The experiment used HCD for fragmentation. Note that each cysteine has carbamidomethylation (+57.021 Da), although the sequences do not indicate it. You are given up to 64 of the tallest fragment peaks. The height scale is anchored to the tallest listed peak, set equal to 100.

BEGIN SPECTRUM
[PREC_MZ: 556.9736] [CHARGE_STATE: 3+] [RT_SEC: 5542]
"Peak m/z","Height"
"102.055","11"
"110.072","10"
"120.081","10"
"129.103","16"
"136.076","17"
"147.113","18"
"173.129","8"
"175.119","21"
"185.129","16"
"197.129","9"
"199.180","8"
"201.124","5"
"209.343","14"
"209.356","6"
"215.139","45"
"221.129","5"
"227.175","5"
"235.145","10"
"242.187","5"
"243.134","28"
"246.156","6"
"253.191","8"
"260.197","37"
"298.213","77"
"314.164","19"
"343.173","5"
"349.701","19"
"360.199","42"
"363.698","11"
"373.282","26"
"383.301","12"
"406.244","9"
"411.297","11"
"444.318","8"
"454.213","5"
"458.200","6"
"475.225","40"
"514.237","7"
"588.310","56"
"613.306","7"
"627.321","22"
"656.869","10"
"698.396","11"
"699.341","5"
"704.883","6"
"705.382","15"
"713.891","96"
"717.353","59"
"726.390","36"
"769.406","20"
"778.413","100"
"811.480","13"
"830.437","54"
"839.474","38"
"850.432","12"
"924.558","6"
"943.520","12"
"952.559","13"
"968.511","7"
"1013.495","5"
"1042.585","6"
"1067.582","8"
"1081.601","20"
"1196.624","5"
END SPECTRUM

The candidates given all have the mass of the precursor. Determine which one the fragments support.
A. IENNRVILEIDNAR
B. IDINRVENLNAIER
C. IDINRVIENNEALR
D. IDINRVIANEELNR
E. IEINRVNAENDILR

Answer: A (IENNRVILEIDNAR). b and y ion matches: 20 for A, 3 for B, 3 for C, 2 for D and 6 for E.

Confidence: 99%
Annotation:
175.12  y1
246.16  y2
360.20  y3
475.23  y4
588.31  y5
717.35  y6
830.44  y7
943.52  y8
1042.59  y9
656.87  y11(2+)
713.89  y12(2+)
778.41  y13(2+)
243.13  b2
627.32  b5
314.16  b5(2+)
726.39  b6
363.70  b6(2+)
839.47  b7
952.56  b8
1081.60  b9
343.17  y3-NH3
458.20  y4-NH3
699.34  y6-H2O
704.88  y12-H2O(2+)
705.38  y12-NH3(2+)
769.41  y13-H2O(2+)
215.14  a2
698.40  a6
811.48  a7
924.56  a8
199.18  IL-CO internal
227.18  IL internal
514.24  ENNR internal
102.06  imm(E)